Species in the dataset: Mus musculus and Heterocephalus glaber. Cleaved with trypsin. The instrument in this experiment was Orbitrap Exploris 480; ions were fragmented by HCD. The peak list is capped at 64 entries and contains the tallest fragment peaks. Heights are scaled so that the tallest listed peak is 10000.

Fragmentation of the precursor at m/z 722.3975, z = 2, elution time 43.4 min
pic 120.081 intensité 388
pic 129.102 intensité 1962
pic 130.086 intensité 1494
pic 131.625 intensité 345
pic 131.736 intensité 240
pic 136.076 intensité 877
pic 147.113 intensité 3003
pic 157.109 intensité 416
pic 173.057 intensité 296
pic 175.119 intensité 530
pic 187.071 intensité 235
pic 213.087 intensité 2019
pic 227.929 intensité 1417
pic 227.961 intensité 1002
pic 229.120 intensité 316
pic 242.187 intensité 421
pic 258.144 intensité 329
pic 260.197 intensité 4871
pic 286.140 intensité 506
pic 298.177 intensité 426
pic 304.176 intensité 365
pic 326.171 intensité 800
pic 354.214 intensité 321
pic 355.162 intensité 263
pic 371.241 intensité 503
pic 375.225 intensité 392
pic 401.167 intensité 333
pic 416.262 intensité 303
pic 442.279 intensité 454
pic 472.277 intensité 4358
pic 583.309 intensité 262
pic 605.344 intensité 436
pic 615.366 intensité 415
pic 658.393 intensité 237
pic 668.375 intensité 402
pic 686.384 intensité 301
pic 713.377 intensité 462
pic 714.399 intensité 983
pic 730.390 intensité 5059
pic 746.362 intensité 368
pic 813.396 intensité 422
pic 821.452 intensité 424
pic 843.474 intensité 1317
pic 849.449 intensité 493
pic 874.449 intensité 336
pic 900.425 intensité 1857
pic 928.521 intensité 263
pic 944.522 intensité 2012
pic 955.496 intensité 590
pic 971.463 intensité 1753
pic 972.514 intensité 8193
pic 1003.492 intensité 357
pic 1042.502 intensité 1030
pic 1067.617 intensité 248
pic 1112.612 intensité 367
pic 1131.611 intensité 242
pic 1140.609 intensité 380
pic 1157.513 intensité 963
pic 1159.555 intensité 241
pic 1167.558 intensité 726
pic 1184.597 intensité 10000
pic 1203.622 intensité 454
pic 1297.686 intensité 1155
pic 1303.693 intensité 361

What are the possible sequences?
* RFPTIDIEPDIK [high, 99%]

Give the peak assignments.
{"Imm-F": 120.081, "y1-18": 129.102, "y1-17": 130.086, "y1": 147.113, "int(PD)": 213.087, "int(ID)": 229.120, "y2-18": 242.187, "y2": 260.197, "b2": 304.176, "int(PDI)": 326.171, "y3": 375.225, "y4": 472.277, "y5-18": 583.309, "b5": 615.366, "y6": 714.399, "b6": 730.390, "b7": 843.474, "a8": 944.522, "b8-17": 955.496, "b8": 972.514, "y10": 1140.609, "b10-17": 1167.558, "b10": 1184.597, "b11": 1297.686}

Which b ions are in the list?
b2, b5, b6, b7, b8, b10 and b11.

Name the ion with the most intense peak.
m/z 1184.597 is due to b10, that is, the first 10 residues (RFPTIDIEPD), charge 1+.

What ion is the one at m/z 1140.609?
Peak m/z 1140.609 -> y10: the last 10 residues (PTIDIEPDIK), charge 1+.

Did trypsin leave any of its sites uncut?
The number of missed sites is 1: after R1.